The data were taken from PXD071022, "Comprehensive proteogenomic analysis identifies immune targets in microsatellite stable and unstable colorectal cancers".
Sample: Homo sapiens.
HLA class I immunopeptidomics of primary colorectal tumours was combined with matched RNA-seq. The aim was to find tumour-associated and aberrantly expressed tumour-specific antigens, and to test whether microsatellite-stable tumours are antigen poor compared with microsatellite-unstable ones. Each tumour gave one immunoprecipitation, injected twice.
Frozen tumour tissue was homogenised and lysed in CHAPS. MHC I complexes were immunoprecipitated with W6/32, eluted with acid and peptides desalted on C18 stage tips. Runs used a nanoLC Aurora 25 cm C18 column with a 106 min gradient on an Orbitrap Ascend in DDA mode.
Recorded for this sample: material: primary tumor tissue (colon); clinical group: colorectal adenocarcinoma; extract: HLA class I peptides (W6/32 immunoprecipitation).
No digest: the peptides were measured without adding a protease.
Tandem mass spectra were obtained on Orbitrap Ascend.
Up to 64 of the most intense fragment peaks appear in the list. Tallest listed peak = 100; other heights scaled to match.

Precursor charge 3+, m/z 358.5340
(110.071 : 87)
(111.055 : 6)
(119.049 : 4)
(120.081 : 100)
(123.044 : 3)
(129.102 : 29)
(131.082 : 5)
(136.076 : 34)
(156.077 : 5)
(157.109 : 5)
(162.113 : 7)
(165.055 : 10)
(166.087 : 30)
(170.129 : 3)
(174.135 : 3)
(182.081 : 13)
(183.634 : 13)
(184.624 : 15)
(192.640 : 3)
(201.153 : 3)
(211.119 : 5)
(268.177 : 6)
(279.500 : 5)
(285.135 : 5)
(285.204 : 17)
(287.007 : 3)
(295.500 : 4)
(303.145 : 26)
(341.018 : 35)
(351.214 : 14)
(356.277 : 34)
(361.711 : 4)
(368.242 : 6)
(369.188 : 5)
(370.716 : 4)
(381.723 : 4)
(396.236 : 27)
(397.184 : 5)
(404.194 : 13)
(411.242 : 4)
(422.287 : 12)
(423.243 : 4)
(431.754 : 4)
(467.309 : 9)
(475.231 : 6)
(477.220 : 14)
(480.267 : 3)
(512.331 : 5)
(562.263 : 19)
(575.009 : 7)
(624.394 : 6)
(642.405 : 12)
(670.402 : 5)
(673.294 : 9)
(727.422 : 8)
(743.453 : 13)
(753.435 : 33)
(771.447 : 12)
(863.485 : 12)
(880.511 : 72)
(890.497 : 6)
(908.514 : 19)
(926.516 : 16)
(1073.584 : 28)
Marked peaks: y1 (166.087), y2 (303.145), y3 (404.194), y4 (475.231), y5 (562.263), b2 (285.204), b3++ (192.640), b4 (512.331), b6 (670.402), b7 (771.447), b8 (908.514), y2-H2O (285.135), y6-NH3 (673.294), b2-NH3 (268.177), b3-H2O++ (183.634), b7-H2O (753.435), b8-H2O (890.497), a3 (356.277), a6 (642.405), a7 (743.453), a8 (880.511), precursor (1073.584), internal-SATH (397.184), imm(H) (110.071), imm(F) (120.081)
Likeliest peptide: RKVQSATHF, probability 0.99
PTMs: none
Chemical formula: C47H76N16O13
Calculated mass: 1072.5778 Da
Backbone bonds with an ion: 7 of 8
Precursor neutral mass: 1072.580 Da
Residues whose order the peaks leave open: R1-K2